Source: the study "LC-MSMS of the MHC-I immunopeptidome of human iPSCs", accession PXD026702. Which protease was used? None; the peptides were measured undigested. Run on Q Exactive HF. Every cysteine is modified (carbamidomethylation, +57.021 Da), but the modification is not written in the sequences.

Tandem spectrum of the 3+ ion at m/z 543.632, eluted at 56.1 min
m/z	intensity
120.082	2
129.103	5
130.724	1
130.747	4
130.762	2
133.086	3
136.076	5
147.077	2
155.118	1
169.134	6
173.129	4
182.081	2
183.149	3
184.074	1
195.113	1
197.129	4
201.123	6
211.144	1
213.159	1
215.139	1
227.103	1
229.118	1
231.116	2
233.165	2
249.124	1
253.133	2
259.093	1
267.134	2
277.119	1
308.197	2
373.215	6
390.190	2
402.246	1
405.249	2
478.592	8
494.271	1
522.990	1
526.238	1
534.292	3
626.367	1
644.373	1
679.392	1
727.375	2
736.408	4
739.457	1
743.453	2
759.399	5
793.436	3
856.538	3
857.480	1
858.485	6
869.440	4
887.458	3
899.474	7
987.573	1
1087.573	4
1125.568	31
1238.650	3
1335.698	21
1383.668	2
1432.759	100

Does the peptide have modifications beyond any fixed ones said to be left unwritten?
None to report.

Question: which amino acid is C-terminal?
Residue: glycine (G).

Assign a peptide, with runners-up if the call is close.
PVPPLPEYGGKVRYG, secure

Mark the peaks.
136.076 immonium Y; 169.134 a2; 183.149 int. PL-CO; 195.113 int. PP; 197.129 b2; 211.144 int. PL; 227.103 int. PE; 308.197 int. PPL; 405.249 int. PPLP; 494.271 y4; 534.292 int. PPLPE; 679.392 y6; 736.408 y7; 899.474 y8; 1125.568 y10; 1238.650 y11; 1335.698 y12; 1432.759 y13